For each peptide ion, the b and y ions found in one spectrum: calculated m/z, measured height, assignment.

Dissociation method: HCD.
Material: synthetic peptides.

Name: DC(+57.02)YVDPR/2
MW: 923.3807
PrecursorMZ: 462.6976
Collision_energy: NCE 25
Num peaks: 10
175.119 20 y1
272.172 999 y2
276.065 330 b2
387.199 40 y3
405.184 10 y6++
439.128 110 b3
486.267 110 y4
538.197 40 b4
649.330 340 y5
653.224 30 b5

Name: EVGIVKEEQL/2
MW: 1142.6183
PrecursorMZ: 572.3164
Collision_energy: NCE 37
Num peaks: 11
132.102 999 y1
229.118 406 b2
260.160 219 y2
286.140 468 b3
399.224 62 b4
458.261 94 y8++
646.341 593 y5
745.409 531 y6
755.430 125 b7
884.472 94 b8
915.515 375 y8

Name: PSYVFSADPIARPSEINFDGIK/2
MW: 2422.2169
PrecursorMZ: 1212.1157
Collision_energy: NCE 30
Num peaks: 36
147.113 250 y1
185.092 187 b2
260.197 31 y2
317.218 656 y3
348.155 812 b3
432.245 156 y4
447.224 562 b4
579.314 156 y5
594.292 250 b5
681.324 94 b6
693.357 187 y6
752.361 31 b7
778.925 656 y14++
806.441 94 y7
867.388 843 b8
871.957 31 y16++
915.473 94 y17++
922.963 31 b17++
989.007 219 y18++
1038.542 187 y19++
1054.010 94 b19++
1077.525 31 b10
1082.521 125 b20++
1119.568 156 y10
1120.073 94 y20++
1139.063 62 b21++
1148.562 31 b11
1163.589 125 y21++
1275.669 62 y11
1304.663 187 b12
1346.706 94 y12
1556.843 999 y14
1617.791 94 b15
1671.870 156 y15
1730.875 31 b16
1829.939 62 y17

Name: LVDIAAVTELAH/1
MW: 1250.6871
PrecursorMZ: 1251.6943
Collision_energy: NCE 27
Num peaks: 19
156.077 160 y1
227.114 120 y2
328.187 90 b3
340.198 200 y3
441.271 80 b4
469.241 250 y4
512.308 210 b5
570.288 999 y5
583.345 809 b6
669.357 370 y6
682.413 769 b7
740.394 390 y7
783.461 350 b8
811.431 220 y8
912.504 729 b9
924.515 310 y9
1025.588 669 b10
1039.542 120 y10
1096.625 669 b11

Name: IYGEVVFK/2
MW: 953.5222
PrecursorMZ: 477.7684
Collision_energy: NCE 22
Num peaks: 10
147.113 20 y1
277.155 320 b2
294.181 40 y2
334.176 10 b3
393.250 20 y3
421.226 50 y7++
492.318 30 y4
621.361 20 y5
678.382 999 y6
841.445 420 y7

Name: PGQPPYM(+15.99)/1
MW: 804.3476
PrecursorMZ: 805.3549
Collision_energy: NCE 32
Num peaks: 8
155.081 20 b2
166.053 40 y1
283.140 90 b3
329.117 40 y2
380.193 100 b4
426.169 140 y3
523.222 999 y4
640.309 40 b6

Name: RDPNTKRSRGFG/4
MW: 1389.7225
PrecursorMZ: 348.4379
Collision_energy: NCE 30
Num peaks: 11
223.108 10 y2
272.135 999 b2
303.507 10 y8+++
340.185 40 y6++
369.188 90 b3
373.872 190 y10+++
404.233 120 y7++
454.757 490 y8++
511.778 639 y9++
523.262 40 y5
560.305 20 y10++

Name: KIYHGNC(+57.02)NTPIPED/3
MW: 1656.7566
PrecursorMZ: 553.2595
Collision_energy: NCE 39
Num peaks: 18
134.045 290 y1
242.186 20 b2
263.087 140 y2
357.190 20 b6++
360.140 999 y3
405.250 40 b3
437.205 60 b7++
494.227 120 b8++
542.309 120 b4
544.751 140 b9++
570.277 20 y5
593.277 60 b10++
599.330 20 b5
649.819 20 b11++
713.373 50 b6
873.404 40 b7
987.447 100 b8
1088.494 90 b9

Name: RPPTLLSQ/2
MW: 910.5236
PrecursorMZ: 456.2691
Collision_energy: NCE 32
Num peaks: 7
147.076 999 y1
234.108 480 y2
339.719 30 b6++
452.262 110 b4
565.346 470 b5
678.430 500 b6
765.462 290 b7

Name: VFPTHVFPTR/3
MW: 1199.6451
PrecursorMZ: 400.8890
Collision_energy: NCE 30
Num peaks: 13
175.119 220 y1
187.113 20 y3++
247.144 150 b2
373.219 410 y3
378.711 929 y6++
429.235 250 y7++
477.761 390 y8++
520.288 999 y4
551.296 100 y9++
582.303 90 b5
619.356 949 y5
756.415 400 y6
857.463 160 y7